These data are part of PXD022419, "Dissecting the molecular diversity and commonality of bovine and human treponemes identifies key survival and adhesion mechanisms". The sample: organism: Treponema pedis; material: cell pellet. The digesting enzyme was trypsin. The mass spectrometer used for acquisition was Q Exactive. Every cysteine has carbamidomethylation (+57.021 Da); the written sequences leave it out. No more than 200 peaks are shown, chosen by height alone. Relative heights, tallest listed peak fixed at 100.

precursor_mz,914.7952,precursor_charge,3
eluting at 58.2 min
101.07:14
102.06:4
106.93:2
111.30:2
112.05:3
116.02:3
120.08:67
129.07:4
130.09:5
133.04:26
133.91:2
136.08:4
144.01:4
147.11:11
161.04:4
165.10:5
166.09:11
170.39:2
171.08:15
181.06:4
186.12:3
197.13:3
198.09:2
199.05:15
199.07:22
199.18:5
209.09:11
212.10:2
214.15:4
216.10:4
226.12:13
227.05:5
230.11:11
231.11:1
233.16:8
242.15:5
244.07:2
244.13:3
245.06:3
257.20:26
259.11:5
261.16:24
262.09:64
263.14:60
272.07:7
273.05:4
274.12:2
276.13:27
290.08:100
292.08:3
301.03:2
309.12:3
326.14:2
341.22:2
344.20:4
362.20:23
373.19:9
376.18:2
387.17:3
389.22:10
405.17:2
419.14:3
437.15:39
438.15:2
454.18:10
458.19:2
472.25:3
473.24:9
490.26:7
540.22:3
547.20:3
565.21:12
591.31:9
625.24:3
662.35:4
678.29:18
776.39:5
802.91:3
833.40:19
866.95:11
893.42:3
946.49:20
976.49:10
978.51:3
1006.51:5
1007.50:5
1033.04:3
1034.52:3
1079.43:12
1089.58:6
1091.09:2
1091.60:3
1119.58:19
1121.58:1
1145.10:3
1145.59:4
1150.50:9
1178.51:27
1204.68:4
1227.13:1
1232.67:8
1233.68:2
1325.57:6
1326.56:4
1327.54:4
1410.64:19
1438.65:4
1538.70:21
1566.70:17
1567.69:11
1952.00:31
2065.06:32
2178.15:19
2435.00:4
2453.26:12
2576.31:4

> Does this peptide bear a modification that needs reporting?
No, there is none to report.

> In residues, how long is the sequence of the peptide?
The peptide is 23 residues long.

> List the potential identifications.
CEFQLITNNRPYFILGNATQTNK
Probability: 0.99

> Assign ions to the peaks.
290.08 -> b2, 120.08 -> Imm-F, 262.09 -> a2, 437.15 -> b3, 2065.06 -> y18, 1952.00 -> y17, 276.13 -> int FQ, 133.04 -> a1, 261.16 -> y2, 362.20 -> y3, 946.49 -> y9, 2178.15 -> y19, 833.40 -> y8, 678.29 -> b5, 101.07 -> Imm-Q, 565.21 -> b4, 2453.26 -> y21, 147.11 -> y1, 230.11 -> int TQ, 976.49 -> y17^2, 389.22 -> int FQL, 591.31 -> y5, 473.24 -> y4-NH3, 272.07 -> b2-H2O, 490.26 -> y4, 1089.58 -> y19^2, 242.15 -> int QL, 130.09 -> y1-NH3, 776.39 -> y7, 216.10 -> int TN, 102.06 -> Imm-E, 662.35 -> y6, 344.20 -> y3-H2O, 214.15 -> int QL-CO, 136.08 -> Imm-Y, 244.13 -> y2-NH3, 1033.04 -> y18^2, 1145.10 -> y20-NH3^2, 547.20 -> b4-H2O, 419.14 -> b3-H2O, 472.25 -> y4-H2O, 438.15 -> b3 M+1, 212.10 -> int TQ-H2O, 405.17 -> int EFQ, 198.09 -> int TN-H2O, 1227.13 -> y21^2

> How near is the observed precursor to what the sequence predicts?
The theoretical value, m/z 914.7938, yields a relative error of +1.5 ppm.

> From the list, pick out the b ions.
b2, b3, b4 and b5.

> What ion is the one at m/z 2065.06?
The peak at m/z 2065.06 comes from y18, that is, the last 18 residues (ITNNRPYFILGNATQTNK), charge 1+.

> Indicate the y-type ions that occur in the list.
y1, y2, y3, y4, y5, y6, y7, y8, y9, y17, y18, y19 and y21.